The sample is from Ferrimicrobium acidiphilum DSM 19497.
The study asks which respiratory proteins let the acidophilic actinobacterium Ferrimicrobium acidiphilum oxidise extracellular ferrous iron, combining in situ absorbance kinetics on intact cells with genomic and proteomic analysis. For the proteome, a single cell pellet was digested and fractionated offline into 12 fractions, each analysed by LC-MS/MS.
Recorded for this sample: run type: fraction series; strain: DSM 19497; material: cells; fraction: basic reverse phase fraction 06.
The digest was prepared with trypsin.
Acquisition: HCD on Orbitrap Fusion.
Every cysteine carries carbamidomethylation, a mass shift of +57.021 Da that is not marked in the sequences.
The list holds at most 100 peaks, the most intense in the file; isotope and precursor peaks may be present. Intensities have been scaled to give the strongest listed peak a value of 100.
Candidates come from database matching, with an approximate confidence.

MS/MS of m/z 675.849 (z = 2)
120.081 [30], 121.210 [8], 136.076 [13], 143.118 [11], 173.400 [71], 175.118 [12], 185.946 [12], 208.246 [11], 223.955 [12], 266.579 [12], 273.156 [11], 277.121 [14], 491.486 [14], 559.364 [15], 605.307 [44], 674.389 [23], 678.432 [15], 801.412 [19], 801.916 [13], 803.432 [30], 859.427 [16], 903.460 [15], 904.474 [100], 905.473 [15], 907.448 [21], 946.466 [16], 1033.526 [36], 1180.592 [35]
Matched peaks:
m/z 120.081: Imm-F
m/z 143.118: a2
m/z 175.118: y1
m/z 277.121: int FE
m/z 559.364: y5
m/z 803.432: y7
m/z 904.474: y8
m/z 905.473: y8 M+1
m/z 1033.526: y9
m/z 1180.592: y10
Match: VAFETEDVTLAR (99%)
Elemental formula: C59H95N15O21 | Matched intensity: 46% | Backbone bonds with an ion: 6 of 11 | Species: Ferrimicrobium acidiphilum | Measured neutral mass: 1349.683 Da | Order not fixed by the main ion series: V1-A2, E6-D7, V8-A11